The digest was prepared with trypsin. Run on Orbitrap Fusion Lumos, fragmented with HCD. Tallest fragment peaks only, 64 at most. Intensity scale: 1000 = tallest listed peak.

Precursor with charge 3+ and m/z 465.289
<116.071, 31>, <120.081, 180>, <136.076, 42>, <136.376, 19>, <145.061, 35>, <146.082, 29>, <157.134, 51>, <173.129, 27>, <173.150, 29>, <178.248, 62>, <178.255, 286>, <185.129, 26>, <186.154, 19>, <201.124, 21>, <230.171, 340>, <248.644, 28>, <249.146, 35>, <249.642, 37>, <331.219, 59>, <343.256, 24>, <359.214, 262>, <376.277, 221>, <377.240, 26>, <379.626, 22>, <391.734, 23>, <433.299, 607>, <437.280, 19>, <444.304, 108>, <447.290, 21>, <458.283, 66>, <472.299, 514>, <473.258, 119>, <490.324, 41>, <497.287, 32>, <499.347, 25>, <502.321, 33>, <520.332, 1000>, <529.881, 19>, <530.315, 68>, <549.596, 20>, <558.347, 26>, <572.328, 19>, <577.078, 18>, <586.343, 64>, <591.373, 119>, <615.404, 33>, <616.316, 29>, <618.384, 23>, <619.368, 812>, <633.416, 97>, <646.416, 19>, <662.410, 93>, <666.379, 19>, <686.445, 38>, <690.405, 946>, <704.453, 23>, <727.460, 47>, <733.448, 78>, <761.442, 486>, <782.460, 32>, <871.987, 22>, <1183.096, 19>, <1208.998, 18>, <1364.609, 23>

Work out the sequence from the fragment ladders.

The precursor has m/z 465.289 and charge 3+, which gives a neutral mass of 1392.845 Da.

The y-ion series, read from the C-terminus, with a start of 19.018 (water plus a proton):
y1 376.277: +357.259 = K(+229.16)
y2 433.299: +57.022 = G
y3 520.332: +87.033 = S
y4 633.416: +113.084 = L/I
y5 704.453: +71.037 = A
Interval from the last y ion to the full peptide (MH+): 689.40 = a gap (residues unknown)

Take a proton (1.007) as the start and read the b series from the N-terminus:
b1 359.214: +358.207 = E with the terminal +229.16
b2 472.299: +113.085 = L/I
b3 619.368: +147.069 = F
b4 690.405: +71.037 = A
b5 761.442: +71.037 = A

With a calculated mass of 1392.838 Da, (tmt)-ELFAALSGK(tmt) is the matched peptide. The ladders do not distinguish L from I.

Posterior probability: 99%
What each peak is: F immonium at 120.081 | internal-SG at 145.061 | internal-AL-CO at 157.134 | internal-LS-CO at 173.129 | internal-AL at 185.129 | internal-LS at 201.124 | tag ion at 230.171 | a1+ at 331.219 | b1+ at 359.214 | y1+ at 376.277 | y2+ at 433.299 | a2+ at 444.304 | b2+ at 472.299 | y3-H2O+ at 502.321 | y3+ at 520.332 | a3+ at 591.373 | y4-H2O+ at 615.404 | b3+ at 619.368 | y4+ at 633.416 | a4+ at 662.410 | y5-H2O+ at 686.445 | b4+ at 690.405 | y5+ at 704.453 | a5+ at 733.448 | b5+ at 761.442